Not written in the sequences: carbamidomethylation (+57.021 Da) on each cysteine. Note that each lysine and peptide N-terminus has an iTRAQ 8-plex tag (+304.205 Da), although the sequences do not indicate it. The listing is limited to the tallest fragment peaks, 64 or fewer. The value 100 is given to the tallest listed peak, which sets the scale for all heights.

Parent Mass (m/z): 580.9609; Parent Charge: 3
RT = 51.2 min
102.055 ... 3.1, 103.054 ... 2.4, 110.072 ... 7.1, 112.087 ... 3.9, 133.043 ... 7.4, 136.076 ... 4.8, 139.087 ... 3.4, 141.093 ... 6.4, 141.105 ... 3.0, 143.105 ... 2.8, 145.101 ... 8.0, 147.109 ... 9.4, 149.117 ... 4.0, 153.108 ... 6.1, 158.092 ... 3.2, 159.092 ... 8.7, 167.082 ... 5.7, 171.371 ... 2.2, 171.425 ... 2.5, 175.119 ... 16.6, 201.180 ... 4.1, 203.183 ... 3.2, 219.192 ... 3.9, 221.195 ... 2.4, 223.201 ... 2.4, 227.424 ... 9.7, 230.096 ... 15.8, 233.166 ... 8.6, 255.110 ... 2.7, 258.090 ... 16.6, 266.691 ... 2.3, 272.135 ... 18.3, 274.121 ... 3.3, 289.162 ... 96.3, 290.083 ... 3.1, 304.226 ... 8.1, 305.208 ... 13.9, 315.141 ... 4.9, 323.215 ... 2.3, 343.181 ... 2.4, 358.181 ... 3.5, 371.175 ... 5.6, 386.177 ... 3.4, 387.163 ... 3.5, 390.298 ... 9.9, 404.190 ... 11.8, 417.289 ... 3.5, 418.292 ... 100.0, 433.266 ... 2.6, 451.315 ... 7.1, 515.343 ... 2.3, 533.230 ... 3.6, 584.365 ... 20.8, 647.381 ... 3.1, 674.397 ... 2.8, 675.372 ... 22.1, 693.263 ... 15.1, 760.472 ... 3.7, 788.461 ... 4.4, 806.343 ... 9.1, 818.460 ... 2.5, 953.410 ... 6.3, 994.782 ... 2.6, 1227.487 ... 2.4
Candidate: LPCIFICEN(+0.98)NR [high]
Mods: deamidation on N9; Formula: C68[13C]7H121N20[15N]O22S2; Calculated mass: 1739.8642 Da; Mass error: -1.9 ppm; Matched intensity: 66%; Cleavages seen: 10 of 10; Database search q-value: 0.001; Precursor neutral mass: 1739.861 Da; Stretches of unproven order: none
Fragment ions: y1 (175.12), y2 (289.16), y3 (404.19), y4 (533.23), y5 (693.26), y6 (806.34), y7 (953.41), b1 (418.29), b2 (515.34), b3 (675.37), b4 (788.46), y1-NH3 (158.09), y2-NH3 (272.14), y3-H2O (386.18), y3-NH3 (387.16), a1 (390.30), a3 (647.38), int PC-CO (230.10), int PC (258.09), int CI (274.12), int PCI (371.18), immonium E (102.06), immonium R-NH3 (112.09), immonium C(cam) (133.04)

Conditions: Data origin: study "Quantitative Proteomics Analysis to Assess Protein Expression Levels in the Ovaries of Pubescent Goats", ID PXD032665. Taxonomy: Capra hircus. Recorded for this sample: strain: Anhui white goat; material: ovary; itraq mix: prepubertal and pubertal ovaries. The digesting enzyme was trypsin. MS/MS acquired on Q Exactive HF.